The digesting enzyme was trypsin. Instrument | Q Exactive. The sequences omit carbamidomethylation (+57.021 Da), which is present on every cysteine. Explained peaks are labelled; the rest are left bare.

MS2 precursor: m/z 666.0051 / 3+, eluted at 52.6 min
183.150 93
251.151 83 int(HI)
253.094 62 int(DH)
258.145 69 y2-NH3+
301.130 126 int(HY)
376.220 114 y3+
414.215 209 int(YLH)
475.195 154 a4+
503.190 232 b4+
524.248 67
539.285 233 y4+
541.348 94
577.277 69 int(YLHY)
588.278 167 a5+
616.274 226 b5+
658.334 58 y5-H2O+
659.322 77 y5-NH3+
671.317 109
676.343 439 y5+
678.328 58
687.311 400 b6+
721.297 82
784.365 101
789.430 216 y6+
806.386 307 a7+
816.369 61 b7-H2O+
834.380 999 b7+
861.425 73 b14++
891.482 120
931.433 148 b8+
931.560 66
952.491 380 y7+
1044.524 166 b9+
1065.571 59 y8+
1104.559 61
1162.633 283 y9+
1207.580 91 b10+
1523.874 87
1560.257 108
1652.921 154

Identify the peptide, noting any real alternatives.
1) YSDHIAFPIYLHYTQK, 0.99

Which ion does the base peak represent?
The peak at m/z 834.380 belongs to b7+, i.e. the first 7 residues (YSDHIAF), charge 1+.